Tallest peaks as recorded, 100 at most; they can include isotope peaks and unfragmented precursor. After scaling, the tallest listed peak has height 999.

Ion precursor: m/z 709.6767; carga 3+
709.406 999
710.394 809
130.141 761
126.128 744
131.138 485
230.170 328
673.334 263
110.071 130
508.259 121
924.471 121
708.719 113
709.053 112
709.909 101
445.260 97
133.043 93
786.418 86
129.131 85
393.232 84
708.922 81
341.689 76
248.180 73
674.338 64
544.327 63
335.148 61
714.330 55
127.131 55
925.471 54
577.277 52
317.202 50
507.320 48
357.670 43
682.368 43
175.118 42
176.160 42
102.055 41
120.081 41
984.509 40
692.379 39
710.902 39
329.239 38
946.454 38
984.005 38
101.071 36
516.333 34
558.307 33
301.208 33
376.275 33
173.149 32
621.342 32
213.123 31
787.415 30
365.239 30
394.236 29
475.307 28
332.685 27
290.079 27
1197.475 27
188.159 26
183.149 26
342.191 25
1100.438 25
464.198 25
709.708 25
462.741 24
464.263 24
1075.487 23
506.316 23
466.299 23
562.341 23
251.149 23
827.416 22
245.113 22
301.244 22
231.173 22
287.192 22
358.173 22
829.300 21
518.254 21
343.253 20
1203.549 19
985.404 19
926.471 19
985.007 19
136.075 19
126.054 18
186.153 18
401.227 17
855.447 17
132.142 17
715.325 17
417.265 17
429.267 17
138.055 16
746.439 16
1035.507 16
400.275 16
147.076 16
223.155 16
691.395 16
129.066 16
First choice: [TMT6plex]-AAGEDIC[Carbamidomethyl]EQPLHLEC[Carbamidomethyl]R
How sure: 0.99
Mods: a TMT 6/10/11-plex tag on the N-terminus, carbamidomethylation on C7 and carbamidomethylation on C15
Elemental formula: C85[13C]4H144N25[15N]O30S2
Calculated monoisotopic mass: 2126.0088 Da
Mass error: -0.2 ppm
Share of listed intensity explained: 49%
Bond coverage: 14 of 15
Source protein: Mucin 5AC, oligomeric mucus/gel-forming (A0A9L0SP35)
Precursor neutral mass: 2126.008 Da
Order taken from the database: A2-G3
Peak identities:
ion	m/z
immonium Q	101.071
immonium E	102.055
immonium H	110.071
reporter ion	126.128
reporter ion	127.131
reporter ion	129.131
reporter ion	130.141
reporter ion	131.138
reporter ion isotope	132.142
immonium C(cam)	133.043
y1	175.118
whole tag	230.170
whole tag isotope	231.173
b1	301.208
y2	335.148
y5^2	357.670
y5^2 isotope	358.173
b3	429.267
y7^2	462.741
y3	464.198
y8-NH3^2	518.254
b4	558.307
y4	577.277
b5	673.334
b5 isotope	674.338
y5	714.330
b6	786.418
b6 isotope	787.415
y6	827.416
y7	924.471
y7 isotope	925.471
y7 2nd isotope	926.471
b7	946.454
y8-NH3	1035.507
b8	1075.487
b9	1203.549

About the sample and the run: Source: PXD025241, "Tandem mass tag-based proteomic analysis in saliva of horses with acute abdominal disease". The sample was taken from Equus caballus. For digestion, trypsin was used. Measurements were performed with Q Exactive Plus as the instrument.